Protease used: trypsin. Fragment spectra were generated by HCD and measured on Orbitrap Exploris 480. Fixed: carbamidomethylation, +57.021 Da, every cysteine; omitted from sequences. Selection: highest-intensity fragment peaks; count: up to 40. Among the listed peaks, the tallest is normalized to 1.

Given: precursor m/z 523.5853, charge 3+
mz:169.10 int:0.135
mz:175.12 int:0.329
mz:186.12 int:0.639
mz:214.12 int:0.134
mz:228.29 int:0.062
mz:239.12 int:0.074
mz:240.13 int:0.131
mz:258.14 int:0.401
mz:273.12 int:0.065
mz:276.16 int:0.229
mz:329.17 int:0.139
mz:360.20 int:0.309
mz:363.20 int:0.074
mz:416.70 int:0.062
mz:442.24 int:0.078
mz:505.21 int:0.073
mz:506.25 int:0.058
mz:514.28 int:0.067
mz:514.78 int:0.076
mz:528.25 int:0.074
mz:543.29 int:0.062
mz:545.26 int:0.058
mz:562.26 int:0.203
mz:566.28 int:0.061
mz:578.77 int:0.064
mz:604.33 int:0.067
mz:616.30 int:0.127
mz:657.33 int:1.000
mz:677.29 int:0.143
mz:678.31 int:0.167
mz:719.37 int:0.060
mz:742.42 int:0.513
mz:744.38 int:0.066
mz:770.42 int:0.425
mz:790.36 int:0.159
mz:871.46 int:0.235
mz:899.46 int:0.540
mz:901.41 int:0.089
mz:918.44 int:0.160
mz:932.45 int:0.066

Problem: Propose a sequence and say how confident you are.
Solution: {"NVAQTHQIDSN[+0.9840]GQR": "very high, 98%"}

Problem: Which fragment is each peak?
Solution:
175.12 → y1
186.12 → a2
214.12 → b2
273.12 → y5-NH3++
360.20 → y3
528.25 → y9++
562.26 → y5
578.77 → y10++
677.29 → y6
678.31 → y12++
790.36 → y7
901.41 → y8-NH3
918.44 → y8

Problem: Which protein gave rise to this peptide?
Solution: Replication factor C subunit 3 (101735712, A0A8R1WLS6), residues 114 to 127.

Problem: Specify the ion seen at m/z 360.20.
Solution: At m/z 360.20 the ion is y3, which denotes the last 3 residues (GQR), charge 1+.

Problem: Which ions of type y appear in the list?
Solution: y1, y3, y5, y6, y7, y8, y9, y10 and y12.